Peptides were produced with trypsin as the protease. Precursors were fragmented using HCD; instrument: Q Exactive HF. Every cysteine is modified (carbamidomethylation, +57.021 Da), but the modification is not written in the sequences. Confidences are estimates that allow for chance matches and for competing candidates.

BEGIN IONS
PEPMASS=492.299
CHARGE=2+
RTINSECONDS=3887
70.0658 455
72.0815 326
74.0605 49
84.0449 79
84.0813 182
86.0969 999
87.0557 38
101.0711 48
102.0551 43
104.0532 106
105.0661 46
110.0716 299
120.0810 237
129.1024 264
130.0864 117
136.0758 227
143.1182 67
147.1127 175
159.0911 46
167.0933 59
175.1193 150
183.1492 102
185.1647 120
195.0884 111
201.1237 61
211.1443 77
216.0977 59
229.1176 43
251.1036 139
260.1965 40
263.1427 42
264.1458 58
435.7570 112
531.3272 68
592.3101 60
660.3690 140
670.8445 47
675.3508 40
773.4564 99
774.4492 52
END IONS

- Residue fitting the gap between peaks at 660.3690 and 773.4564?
  The separation is 113.0874, consistent with leucine or isoleucine (L/I) at residue mass 113.0841.

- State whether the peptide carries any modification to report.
  No modifications to list.

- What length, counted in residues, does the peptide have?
  Its length is 9 residues.

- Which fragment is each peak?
  175.1193 is y1, 531.3272 is y5, 660.3690 is y6, 773.4564 is y7, 435.7570 is y8(2+), 211.1443 is b2, 183.1492 is a2, 70.0658 is immonium P, 72.0815 is immonium V, 84.0449 is immonium E-H2O, 86.0969 is immonium L/I, 102.0551 is immonium E

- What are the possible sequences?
  LPLESAVVR (confidence 0.99)

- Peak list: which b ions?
  b2.